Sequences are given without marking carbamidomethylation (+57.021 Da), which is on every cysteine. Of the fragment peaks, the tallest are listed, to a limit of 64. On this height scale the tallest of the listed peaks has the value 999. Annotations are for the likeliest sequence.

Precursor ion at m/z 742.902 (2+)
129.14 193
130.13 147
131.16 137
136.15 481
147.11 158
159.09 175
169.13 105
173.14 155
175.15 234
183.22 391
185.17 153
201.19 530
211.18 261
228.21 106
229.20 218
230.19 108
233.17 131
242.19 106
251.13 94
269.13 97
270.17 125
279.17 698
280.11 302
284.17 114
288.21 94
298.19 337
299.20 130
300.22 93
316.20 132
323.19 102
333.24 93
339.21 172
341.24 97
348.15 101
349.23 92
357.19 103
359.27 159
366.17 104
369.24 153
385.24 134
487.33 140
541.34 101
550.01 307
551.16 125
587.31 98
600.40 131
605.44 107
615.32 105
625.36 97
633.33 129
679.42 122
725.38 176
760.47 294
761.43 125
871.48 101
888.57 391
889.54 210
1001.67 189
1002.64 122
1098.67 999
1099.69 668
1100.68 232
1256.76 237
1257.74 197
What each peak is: 1098.67 -> y9+, 1099.69 -> y9+ isotope, 201.19 -> a2+, 888.57 -> y7+, 298.19 -> b3-H2O+, 550.01 -> y9++, 760.47 -> y6+, 211.18 -> b2-H2O+, 1256.76 -> y11+, 175.15 -> y1+, 229.20 -> b2+, 889.54 -> y7+ isotope, 1257.74 -> y11+ isotope, 1001.67 -> y8+, 725.38 -> b7+, 359.27 -> y3+, 369.24 -> b4-H2O+, 487.33 -> y4+, 316.20 -> b3+, 600.40 -> y5+, 761.43 -> y6+ isotope, 270.17 -> y2-H2O+, 1002.64 -> y8+ isotope, 871.48 -> y7-NH3+, 341.24 -> y3-H2O+, 288.21 -> y2+ or a3+
Best candidate: EVSAPLQCLQAIR
Posterior probability: 0.99
Theoretical neutral mass: 1483.7817 Da | Intensity explained: 52% | Bond coverage: 10 of 12 | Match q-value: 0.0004 | Measured neutral mass: 1483.789 Da | Order taken from the database: E1-V2, A11-I12

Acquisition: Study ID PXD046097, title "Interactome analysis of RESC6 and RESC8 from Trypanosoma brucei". Source organism: Trypanosoma brucei. The study asks how the organizer protein RESC14 shapes protein interactions within the RNA editing substrate binding complex in Trypanosoma brucei mitochondria. RESC6 and RESC8 were TurboID-tagged in a RESC14 RNAi background, biotinylated mitochondrial proteins were pulled down with streptavidin, and the parental 29-13 cells served as the negative control. Conditions of this sample: strain: procyclic form 29-13; material: mitochondrial extract; extract: streptavidin pulldown of biotinylated proteins; genotype: parental (no TurboID). Proteins were proteolysed with trypsin. Spectra were recorded on Orbitrap Fusion Lumos using HCD fragmentation. Fragments were measured at unit resolution, so match them within 0.5 m/z.